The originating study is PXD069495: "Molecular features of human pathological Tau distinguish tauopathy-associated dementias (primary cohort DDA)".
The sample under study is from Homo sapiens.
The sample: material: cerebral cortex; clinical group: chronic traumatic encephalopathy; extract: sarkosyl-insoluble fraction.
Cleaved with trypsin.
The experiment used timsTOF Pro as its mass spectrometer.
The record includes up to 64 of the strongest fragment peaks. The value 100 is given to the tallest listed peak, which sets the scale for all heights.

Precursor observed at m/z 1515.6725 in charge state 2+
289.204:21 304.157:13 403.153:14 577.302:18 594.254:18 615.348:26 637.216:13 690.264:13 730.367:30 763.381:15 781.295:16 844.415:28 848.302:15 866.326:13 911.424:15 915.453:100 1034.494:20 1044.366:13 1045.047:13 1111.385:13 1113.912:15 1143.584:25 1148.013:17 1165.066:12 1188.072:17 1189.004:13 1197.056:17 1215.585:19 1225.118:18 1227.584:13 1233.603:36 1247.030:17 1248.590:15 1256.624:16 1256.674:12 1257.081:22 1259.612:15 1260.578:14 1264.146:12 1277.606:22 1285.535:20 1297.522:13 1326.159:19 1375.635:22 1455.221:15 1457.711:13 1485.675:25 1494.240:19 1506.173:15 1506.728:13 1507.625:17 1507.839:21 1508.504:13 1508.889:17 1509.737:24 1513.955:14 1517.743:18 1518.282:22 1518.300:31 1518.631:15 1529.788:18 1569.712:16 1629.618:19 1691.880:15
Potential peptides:
* SDFEENGSM(ox)DNVC(pam)LFLNLANDPTIER | low
Assigned peaks:
y8 915.453
y6 730.367
y7 844.415
y5 615.348
b8-H2O 848.302
y2 304.157
b8 866.326